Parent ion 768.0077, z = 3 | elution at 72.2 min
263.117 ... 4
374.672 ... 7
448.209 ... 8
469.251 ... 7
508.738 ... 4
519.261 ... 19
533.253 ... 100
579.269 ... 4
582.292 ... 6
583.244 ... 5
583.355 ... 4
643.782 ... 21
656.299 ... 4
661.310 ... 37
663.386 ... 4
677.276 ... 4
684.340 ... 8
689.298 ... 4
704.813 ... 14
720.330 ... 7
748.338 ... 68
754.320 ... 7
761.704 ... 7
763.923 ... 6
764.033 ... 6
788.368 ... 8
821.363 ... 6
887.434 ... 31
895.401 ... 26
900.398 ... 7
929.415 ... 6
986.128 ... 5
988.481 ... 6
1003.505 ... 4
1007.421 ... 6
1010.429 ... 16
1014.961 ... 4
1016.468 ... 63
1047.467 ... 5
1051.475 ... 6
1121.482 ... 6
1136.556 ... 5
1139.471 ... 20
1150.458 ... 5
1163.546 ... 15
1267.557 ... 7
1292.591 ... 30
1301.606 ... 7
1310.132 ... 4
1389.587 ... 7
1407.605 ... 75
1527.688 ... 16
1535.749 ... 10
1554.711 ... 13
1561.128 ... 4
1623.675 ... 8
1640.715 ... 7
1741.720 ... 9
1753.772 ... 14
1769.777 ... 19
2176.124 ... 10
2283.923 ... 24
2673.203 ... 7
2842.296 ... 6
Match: SGFARPGDVEFEDFSQPM[Oxidation]NR (99%)
Mods: oxidation on M18
Chemical formula: C99H144N28O34S
Theoretical neutral mass: 2301.0120 Da
Mass error: -4.7 ppm
Intensity explained: 71%
Cleavages seen: 11 of 19
Protein match: Cdc42-interacting protein 4 (TRIP10, Q15642)
Residues: 274-293
Observed mass: 2301.001 Da
Annotated peaks: 374.67: y6^2 | 448.21: y7^2 | 469.25: y4-64 | 508.74: b10^2 | 519.26: b5 | 533.25: y4 | 643.78: y10^2 | 661.31: y5 | 684.34: y6-64 | 748.34: y6 | 788.37: b8 | 821.36: b15^2 | 887.43: b9 | 895.40: y7 | 988.48: a10 | 1007.42: b18^2 | 1010.43: y8 | 1016.47: b10 | 1121.48: y9-18 | 1139.47: y9 | 1163.55: b11 | 1292.59: b12 | 1389.59: b13-18 | 1407.61: b13 | 1554.71: b14 | 1623.68: b15-18 | 1769.78: b16

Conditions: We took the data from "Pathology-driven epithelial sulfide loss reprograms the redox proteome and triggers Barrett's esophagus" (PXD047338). Sampled organism(s): Homo sapiens. Recorded for this sample: material: esophageal biopsy. Protease for the digest: trypsin. Instrument = timsTOF Pro 2.